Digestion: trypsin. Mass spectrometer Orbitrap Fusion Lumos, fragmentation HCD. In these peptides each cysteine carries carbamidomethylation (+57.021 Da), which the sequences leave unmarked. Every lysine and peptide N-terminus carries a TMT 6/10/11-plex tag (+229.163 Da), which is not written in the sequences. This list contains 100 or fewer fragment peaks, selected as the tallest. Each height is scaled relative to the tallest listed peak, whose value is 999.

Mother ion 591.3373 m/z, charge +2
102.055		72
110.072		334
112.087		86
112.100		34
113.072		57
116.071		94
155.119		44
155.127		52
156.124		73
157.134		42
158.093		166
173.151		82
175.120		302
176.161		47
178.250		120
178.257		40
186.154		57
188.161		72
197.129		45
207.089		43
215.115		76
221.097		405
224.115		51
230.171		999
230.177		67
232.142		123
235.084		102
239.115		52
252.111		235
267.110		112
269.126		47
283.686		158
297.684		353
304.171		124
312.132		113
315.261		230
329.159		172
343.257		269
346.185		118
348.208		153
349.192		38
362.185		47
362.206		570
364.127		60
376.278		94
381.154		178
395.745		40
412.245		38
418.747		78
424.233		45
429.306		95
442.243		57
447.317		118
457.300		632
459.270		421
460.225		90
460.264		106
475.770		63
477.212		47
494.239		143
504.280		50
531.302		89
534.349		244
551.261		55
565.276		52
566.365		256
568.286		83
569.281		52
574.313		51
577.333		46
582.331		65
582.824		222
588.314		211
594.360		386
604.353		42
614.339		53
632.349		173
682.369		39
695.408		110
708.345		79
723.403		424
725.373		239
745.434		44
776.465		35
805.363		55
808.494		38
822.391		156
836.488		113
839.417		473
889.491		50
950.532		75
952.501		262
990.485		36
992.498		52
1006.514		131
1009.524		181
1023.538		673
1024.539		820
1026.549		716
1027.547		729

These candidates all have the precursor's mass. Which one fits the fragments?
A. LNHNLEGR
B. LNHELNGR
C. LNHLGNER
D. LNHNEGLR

B = LNHELNGR. For the b and y ions, the match counts are 11 for A, 17 for B, 8 for C and 8 for D.

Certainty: almost certain
Peak annotations:
  175.120 y1+
  232.142 y2+
  346.185 y3+
  459.270 y4+
  588.314 y5+
  725.373 y6+
  839.417 y7+
  343.257 b1+
  457.300 b2+
  594.360 b3+
  723.403 b4+
  362.206 b4++
  836.488 b5+
  418.747 b5++
  950.532 b6+
  475.770 b6++
  504.280 b7++
  158.093 y1-NH3+
  215.115 y2-NH3+
  329.159 y3-NH3+
  442.243 y4-NH3+
  708.345 y6-NH3+
  822.391 y7-NH3+
  577.333 b3-NH3+
  315.261 a1+
  429.306 a2+
  566.365 a3+
  695.408 a4+
  808.494 a5+
  582.331 prec-H2O++
  582.824 prec-NH3++
  381.154 NHE internal
  494.239 NHEL internal
  102.055 imm. E
  110.072 imm. H
  112.087 imm. R-NH3
  230.171 tag ion